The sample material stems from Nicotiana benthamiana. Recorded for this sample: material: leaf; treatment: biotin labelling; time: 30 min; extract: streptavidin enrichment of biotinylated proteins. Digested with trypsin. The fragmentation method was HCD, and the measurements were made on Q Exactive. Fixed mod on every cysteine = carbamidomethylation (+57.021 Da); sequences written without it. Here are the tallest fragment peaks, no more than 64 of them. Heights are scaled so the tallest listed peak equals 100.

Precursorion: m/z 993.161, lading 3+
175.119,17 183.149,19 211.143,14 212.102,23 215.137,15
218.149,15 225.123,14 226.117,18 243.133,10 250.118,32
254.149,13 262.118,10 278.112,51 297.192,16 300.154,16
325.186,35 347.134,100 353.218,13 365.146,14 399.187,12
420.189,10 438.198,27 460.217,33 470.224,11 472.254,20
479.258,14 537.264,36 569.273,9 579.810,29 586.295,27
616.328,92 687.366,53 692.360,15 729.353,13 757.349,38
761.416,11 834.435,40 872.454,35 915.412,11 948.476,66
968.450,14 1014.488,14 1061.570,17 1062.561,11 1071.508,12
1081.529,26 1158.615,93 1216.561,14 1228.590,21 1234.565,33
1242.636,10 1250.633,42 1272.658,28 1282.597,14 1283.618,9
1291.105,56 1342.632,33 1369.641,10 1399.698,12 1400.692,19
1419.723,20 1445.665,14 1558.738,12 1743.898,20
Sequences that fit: {"NYSLPPNEVGYPGGIFNPLNFAPTAEAK": "99%"}
Modifications: none
Formula: C138H201N33O41
Monoisotopic mass: 2976.4658 Da
Matched intensity: 71%
Backbone bonds with an ion: 17 of 27
Precursor neutral mass: 2976.461 Da
Order taken from the database: N1-Y2, P5-E8, P12-G14, P23-E26, A27-K28
Peak annotations:
int LP-CO	183.149
int LP	211.143
int PN	212.102
y2	218.149
a2	250.118
int FN	262.118
b2	278.112
y6-NH3 2+	300.154
int NPL	325.186
b3-H2O	347.134
b3	365.146
int PTAE	399.187
int PPNE	438.198
b4-H2O	460.217
int PTAEA	470.224
int IFNP	472.254
int PPNEV	537.264
y11 2+	579.810
int PGGIFN	586.295
y6	616.328
y7	687.366
y8	834.435
y17 2+	872.454
b8	915.412
y9	948.476
b9	1014.488
y10	1061.570
b10	1071.508
y11	1158.615
b11-H2O	1216.561
b11	1234.565
y24 2+	1250.633
y12	1272.658
y13	1419.723
b14	1445.665
b15	1558.738
y17	1743.898